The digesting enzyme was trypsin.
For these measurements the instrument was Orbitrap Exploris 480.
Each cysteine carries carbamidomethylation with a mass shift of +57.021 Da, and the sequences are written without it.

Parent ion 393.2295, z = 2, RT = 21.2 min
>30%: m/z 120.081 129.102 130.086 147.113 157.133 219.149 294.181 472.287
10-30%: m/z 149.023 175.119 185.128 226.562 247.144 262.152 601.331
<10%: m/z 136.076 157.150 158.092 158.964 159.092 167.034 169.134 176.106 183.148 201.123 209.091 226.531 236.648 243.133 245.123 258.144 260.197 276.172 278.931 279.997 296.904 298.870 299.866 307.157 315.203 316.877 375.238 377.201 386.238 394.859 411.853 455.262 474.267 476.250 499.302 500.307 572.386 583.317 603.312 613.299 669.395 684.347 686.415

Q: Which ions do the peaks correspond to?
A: 157.13 -> a2, 158.09 -> y1-17, 175.12 -> y1, 185.13 -> b2, 236.65 -> y4^2, 245.12 -> y2-17, 262.15 -> y2, 375.24 -> y3, 455.26 -> y4-17, 472.29 -> y4, 583.32 -> y5-18, 601.33 -> y5

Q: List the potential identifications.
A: {"AIEPISR": 0.98}

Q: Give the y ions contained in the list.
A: y1, y2, y3, y4 and y5.